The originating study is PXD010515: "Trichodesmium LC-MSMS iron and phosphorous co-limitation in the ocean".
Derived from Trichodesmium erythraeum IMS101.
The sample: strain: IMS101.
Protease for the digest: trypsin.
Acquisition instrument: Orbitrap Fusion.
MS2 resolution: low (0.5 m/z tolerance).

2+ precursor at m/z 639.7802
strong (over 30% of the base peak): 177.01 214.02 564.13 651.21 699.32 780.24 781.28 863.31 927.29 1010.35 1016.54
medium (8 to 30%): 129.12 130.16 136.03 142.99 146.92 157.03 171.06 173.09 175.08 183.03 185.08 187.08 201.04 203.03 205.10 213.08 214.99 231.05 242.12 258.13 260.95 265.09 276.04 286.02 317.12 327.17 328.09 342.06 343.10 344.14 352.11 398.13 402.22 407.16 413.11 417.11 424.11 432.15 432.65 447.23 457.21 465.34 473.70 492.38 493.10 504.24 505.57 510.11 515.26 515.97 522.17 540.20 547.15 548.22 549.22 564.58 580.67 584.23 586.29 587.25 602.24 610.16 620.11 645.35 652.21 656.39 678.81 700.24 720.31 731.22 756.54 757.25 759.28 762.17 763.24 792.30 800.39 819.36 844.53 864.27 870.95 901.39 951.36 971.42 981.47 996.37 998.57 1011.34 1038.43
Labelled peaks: 175.08 y1 +R | 417.11 y3 +NQ | 564.13 y4 +F | 651.21 y5 +S | 780.24 y6 +E | 927.29 y7 +M(ox) | 205.10 b2 +GF | 352.11 b3 +F | 157.03 y1-H2O | 286.02 y2-NH3 | 547.15 y4-NH3 | 187.08 b2-H2O | 610.16 b5-H2O | 177.01 a2 | 652.21 y5 isotope | 781.28 y6 isotope
Putative peptide: GFFM(ox)ESFNQR
Assignment confidence: 0.99
PTMs: oxidation on M4
Formula: C57H79N15O17S
Calculated mass: 1277.5499 Da
Backbone bonds with an ion: 7 of 9
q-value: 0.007
Protein: dTDP-4-dehydrorhamnose 3,5-epimerase (Tery_1346, Q116B4)
Protein positions: 24-33
Species: Trichodesmium erythraeum